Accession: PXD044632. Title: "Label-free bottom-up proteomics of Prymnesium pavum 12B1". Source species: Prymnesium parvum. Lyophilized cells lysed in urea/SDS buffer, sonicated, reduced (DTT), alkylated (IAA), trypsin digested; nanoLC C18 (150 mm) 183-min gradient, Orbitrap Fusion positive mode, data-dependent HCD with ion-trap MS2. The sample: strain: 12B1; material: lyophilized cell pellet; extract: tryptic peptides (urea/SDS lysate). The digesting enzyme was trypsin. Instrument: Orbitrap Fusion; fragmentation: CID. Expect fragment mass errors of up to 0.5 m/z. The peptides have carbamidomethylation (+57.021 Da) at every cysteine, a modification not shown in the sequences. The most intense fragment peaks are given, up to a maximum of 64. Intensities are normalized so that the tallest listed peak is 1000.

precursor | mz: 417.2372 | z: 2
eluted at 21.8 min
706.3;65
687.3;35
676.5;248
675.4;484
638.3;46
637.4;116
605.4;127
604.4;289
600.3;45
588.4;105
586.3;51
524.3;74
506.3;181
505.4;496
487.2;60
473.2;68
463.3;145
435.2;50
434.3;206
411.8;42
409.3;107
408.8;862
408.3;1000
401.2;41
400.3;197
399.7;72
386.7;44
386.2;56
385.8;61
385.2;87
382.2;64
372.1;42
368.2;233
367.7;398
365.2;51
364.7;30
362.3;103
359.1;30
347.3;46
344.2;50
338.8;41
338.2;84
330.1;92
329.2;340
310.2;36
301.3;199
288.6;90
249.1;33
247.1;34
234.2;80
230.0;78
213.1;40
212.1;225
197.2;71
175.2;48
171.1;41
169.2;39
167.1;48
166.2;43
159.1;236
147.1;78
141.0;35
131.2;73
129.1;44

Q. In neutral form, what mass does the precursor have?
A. Multiplying (m/z − 1.00728) by 2 gives a neutral mass of 832.460 Da.

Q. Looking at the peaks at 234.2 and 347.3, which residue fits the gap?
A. Gap: 113.1 | Match: leucine or isoleucine (L/I) | Residue mass: 113.1

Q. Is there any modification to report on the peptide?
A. Negative.

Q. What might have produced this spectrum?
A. GTAVASLSK
Assignment confidence: confident, 99%
Close rivals: none in contention

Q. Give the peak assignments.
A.
precursor-H2O++	408.3
y(5)	505.4
y(7)	675.4
b(4)	329.2
y(6)	604.4
y(7) isotope	676.5
b(2)	159.1
b(3)-H2O	212.1
y(4)	434.3
a(4)	301.3
b(5)	400.3
y(5) isotope	506.3
y(6) isotope	605.4
y(7)++	338.2
y(2)	234.2
b(3)	230.0
y(1)	147.1
a(2)	131.2
b(5)-H2O	382.2
b(6)	487.2
y(4) isotope	435.2
y(3)	347.3
b(7)	600.3
y(1)-H2O	129.1
b(5) isotope	401.2
b(2)-H2O	141.0
b(8)	687.3

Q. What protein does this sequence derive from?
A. Uncharacterized protein (AB1Y20_002362, A0AB34JAW7), residues 13 to 21.

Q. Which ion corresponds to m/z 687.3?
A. m/z 687.3 is assigned as b(8), that is, the first 8 residues (GTAVASLS), charge 1+.

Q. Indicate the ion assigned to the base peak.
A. m/z 408.3 is labelled precursor-H2O++, which refers to the whole peptide after loss of water.